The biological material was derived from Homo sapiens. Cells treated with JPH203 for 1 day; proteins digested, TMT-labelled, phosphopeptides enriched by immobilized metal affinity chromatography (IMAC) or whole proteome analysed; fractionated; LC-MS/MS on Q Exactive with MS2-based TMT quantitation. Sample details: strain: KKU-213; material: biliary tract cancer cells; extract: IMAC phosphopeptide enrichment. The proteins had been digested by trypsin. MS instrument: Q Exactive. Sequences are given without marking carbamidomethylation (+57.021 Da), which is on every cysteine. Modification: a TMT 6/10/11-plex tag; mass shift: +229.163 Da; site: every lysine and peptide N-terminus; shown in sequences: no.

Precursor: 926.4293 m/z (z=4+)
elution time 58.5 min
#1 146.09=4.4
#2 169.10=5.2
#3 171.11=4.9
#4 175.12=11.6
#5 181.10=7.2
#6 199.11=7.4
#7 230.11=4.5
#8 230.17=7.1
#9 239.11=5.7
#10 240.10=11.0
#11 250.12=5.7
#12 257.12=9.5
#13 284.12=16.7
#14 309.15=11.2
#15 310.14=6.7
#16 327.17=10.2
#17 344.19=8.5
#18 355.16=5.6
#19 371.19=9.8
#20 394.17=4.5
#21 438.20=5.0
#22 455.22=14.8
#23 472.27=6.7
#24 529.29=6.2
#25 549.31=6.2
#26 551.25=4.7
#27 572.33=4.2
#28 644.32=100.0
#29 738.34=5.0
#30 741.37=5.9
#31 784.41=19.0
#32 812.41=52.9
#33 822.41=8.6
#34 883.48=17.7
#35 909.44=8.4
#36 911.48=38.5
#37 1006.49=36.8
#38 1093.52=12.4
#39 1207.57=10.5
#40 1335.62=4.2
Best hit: GGQGDPAVPTQQPADPST[+79.9663]PEQQNSPSGSEQFVR
P(correct): 55%
Also possible: GGQGDPAVPTQQPADPS[+79.9663]TPEQQNSPSGSEQFVR, 20%; GGQGDPAVPT[+79.9663]QQPADPSTPEQQNSPSGSEQFVR, 15%
Protein's organism: Homo sapiens
Interpreted peaks (first sequence):
169.10 internal PA
171.11 internal AV
175.12 y1
181.10 internal PT-H2O
199.11 internal PT
230.11 internal TQ
230.17 whole tag
257.12 internal QQ
284.12 internal DPA
309.15 internal PTQ-H2O
327.17 internal PTQ
355.16 internal PEQ
455.22 y8++
472.27 b3
529.29 b4
549.31 y4
644.32 b5
741.37 b6
784.41 a7
812.41 b7
822.41 y7
883.48 a8
909.44 y8
911.48 b8
1006.49 y9
1093.52 y10
1207.57 y11
1335.62 y12